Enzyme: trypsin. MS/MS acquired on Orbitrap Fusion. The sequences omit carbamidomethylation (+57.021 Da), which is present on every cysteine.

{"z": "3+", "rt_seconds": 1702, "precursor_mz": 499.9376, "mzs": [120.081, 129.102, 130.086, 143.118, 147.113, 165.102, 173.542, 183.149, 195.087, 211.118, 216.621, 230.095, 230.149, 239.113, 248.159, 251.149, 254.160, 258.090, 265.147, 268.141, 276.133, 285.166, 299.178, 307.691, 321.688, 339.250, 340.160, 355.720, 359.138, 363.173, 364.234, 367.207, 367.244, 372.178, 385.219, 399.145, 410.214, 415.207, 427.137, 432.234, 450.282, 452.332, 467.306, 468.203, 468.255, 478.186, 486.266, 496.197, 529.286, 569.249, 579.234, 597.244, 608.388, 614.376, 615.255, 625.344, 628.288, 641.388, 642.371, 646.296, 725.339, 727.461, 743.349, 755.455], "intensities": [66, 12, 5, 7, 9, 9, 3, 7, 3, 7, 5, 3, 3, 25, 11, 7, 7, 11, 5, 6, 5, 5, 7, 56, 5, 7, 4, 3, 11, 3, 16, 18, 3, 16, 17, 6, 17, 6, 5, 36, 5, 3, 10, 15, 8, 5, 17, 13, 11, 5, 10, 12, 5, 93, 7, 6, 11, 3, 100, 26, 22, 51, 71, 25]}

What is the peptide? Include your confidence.
FQRPLLPCTHTK
Confidence: very high, 99%

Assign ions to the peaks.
{"147.113": "y1+", "248.159": "y2+", "385.219": "y3+", "486.266": "y4+", "646.296": "y5+", "743.349": "y6+", "372.178": "y6++", "276.133": "b2+", "432.234": "b3+", "216.621": "b3++", "529.286": "b4+", "265.147": "b4++", "642.371": "b5+", "321.688": "b5++", "755.455": "b6+", "129.102": "y1-H2O+", "130.086": "y1-NH3+", "230.149": "y2-H2O+", "367.207": "y3-H2O+", "468.255": "y4-H2O+", "628.288": "y5-H2O+", "725.339": "y6-H2O+", "363.173": "y6-H2O++", "415.207": "b3-NH3+", "625.344": "b5-NH3+", "614.376": "a5+", "727.461": "a6+", "211.118": "int. TH-CO", "230.095": "int. PC-CO", "239.113": "int. TH", "254.160": "int. RP", "258.090": "int. PC", "285.166": "int. QR", "340.160": "int. THT", "359.138": "int. PCT", "367.244": "int. RPL", "399.145": "int. CTH", "496.197": "int. PCTH", "597.244": "int. PCTHT", "120.081": "imm. F"}

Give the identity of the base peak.
The ion b5+ accounts for m/z 642.371: the first 5 residues (FQRPL), charge 1+.

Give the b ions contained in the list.
b2, b3, b4, b5 and b6.

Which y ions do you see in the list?
y1, y2, y3, y4, y5 and y6.

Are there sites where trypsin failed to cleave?
Count: 0.